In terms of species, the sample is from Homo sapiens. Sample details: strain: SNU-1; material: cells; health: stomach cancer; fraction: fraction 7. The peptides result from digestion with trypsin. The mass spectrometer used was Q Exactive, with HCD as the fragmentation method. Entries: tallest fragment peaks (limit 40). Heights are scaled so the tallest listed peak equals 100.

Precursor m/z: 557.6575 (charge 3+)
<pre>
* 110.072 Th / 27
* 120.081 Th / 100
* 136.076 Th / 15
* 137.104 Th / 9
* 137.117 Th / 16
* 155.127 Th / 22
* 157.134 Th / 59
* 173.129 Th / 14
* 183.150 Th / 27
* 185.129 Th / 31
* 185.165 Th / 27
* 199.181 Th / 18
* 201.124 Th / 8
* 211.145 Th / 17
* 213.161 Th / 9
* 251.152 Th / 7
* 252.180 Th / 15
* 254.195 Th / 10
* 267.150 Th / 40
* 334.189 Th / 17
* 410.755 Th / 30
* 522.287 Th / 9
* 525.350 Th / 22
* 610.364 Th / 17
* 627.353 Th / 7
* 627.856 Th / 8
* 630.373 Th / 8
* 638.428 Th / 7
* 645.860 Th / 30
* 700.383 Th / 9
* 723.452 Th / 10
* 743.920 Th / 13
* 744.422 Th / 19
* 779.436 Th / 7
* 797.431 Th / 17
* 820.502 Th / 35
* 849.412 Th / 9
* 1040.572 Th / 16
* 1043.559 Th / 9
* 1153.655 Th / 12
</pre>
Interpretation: IAPVHIDSEAISALVK[+8.0142]
Est. probability: 99%
Calculated mass: 1669.9494 Da
Mass error: +0.7 ppm
Backbone bonds with an ion: 9 of 15
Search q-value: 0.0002
From protein: Sister chromatid cohesion protein PDS5 homolog A (PDS5A, Q29RF7)
Neutral mass: 1669.951 Da
Fragment ions: y1 (155.127), y2 (254.195), y5 (525.350), y6 (638.428), y10 (1040.572), y11 (1153.655), y12++ (645.860), y14++ (743.920), y15++ (779.436), b2 (185.129), y1-H2O (137.117), y4-NH3++ (211.145), y8-H2O (820.502), y8-H2O++ (410.755), b14-H2O++ (700.383), a2 (157.134), internal-IS-CO (173.129), internal-LV-CO (185.165), internal-IS (201.124), internal-LV (213.161), internal-HI (251.152), internal-PVH (334.189), imm(H) (110.072), y14++ iso1 (744.422)